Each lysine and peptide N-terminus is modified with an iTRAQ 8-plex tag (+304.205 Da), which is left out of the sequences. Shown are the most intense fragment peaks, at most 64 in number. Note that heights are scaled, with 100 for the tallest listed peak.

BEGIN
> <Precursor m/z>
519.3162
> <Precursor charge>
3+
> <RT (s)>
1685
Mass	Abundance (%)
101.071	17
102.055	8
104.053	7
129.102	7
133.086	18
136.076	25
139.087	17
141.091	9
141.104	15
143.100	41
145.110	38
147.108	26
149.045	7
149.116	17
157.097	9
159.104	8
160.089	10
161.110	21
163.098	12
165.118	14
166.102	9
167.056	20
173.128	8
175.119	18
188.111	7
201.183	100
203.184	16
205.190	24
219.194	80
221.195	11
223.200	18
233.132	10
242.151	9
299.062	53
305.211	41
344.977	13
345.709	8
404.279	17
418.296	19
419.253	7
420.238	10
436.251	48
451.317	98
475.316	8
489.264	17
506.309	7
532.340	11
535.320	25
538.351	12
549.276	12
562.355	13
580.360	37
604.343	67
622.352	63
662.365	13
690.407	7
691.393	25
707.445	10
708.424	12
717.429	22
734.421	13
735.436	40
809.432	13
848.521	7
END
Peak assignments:
y1 451.317
y2 580.360
y3 708.424
b1 436.251
b2 535.320
b3 622.352
b4 735.436
b5 848.521
y2-H2O 562.355
y3-H2O 690.407
y3-NH3 691.393
y3-H2O^2 345.709
b3-H2O 604.343
b4-H2O 717.429
a4 707.445
immonium Q 101.071
immonium E 102.055
immonium M 104.053
tag ion 305.211
Best candidate: MVSLLQEK, probability 0.99
Elemental formula: C55[13C]14H122N16[15N]2O19S
Calculated monoisotopic mass: 1554.9265 Da
Neutral mass: 1554.927 Da

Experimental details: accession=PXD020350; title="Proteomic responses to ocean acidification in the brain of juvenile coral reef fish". The sample was sourced from Acanthochromis polyacanthus. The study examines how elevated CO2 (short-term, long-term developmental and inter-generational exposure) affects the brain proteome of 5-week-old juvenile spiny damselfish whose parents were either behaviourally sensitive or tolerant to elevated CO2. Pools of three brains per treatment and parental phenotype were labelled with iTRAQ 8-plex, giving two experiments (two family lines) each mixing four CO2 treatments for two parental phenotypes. The sample: material: whole brain; time: juvenile, 5 weeks old; extract: protein, tryptic peptides, SCX fractionated; mixed channels: control and elevated CO2 (short-term, long-term, inter-generational) for sensitive and tolerant parental phenotypes. Protease: trypsin. Measurements were performed with Q Exactive HF as the instrument.